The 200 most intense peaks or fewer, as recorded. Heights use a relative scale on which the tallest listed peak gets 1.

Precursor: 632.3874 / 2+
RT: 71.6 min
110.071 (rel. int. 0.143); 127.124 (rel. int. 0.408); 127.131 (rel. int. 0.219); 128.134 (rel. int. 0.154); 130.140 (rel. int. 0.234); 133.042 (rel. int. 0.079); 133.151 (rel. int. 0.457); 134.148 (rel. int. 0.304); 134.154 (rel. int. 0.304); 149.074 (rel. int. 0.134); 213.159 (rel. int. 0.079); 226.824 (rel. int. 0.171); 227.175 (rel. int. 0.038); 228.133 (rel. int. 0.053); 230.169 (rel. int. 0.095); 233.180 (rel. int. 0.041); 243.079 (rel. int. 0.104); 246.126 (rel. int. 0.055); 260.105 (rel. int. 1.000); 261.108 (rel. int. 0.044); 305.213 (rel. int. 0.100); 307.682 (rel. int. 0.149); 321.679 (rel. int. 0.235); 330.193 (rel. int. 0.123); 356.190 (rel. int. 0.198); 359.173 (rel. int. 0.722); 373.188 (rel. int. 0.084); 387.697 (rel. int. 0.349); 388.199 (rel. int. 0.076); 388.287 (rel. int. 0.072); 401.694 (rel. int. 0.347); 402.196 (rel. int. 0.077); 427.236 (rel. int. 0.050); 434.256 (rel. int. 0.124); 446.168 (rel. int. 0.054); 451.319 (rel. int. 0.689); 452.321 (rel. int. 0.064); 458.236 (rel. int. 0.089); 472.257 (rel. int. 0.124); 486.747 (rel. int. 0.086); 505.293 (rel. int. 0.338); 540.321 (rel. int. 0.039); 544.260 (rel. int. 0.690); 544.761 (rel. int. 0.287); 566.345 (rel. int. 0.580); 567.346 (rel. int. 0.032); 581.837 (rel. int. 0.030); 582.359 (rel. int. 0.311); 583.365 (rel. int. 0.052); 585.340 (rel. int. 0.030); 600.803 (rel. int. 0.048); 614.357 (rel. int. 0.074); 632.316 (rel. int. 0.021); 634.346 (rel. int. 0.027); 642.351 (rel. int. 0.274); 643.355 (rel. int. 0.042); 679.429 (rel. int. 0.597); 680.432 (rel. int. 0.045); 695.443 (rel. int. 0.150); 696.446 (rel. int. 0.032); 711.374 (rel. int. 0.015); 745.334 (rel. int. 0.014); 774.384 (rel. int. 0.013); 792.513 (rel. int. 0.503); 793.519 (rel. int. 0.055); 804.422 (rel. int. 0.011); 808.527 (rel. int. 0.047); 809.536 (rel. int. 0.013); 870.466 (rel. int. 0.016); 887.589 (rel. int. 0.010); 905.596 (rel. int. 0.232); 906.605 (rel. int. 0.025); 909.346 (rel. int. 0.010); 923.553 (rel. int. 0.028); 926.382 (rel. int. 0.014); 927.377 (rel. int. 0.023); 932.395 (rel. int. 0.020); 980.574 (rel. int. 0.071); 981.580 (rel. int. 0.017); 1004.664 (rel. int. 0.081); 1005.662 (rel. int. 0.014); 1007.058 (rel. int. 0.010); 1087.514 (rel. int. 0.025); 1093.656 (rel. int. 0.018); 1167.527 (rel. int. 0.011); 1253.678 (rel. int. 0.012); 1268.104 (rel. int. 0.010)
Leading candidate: MQVILLDK[TMTpro] - 99%
Elemental formula: C51[13C]7H103N11[15N]2O15S | Mass error: +0.8 ppm | Matched intensity: 56% | Cleavages seen: 6 of 7 | Neutral mass: 1262.760 Da | Order taken from the database: M1-Q2
Fragment ions:
127.124 reporter
127.131 reporter
128.134 reporter
130.140 reporter
133.151 reporter
134.148 reporter
134.154 reporter
213.159 internal VI
227.175 internal IL
228.133 internal QV
243.079 b2-NH3
260.105 b2
261.108 b2 13C
305.213 tag ion
359.173 b3
451.319 y1
452.321 y1 13C
472.257 b4
566.345 y2
567.346 y2 13C
585.340 b5
679.429 y3
680.432 y3 13C
792.513 y4
793.519 y4 13C
887.589 y5-H2O
905.596 y5
906.605 y5 13C
1004.664 y6
1005.662 y6 13C

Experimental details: Digestion: trypsin. Mass spectrometer used: Orbitrap Fusion Lumos.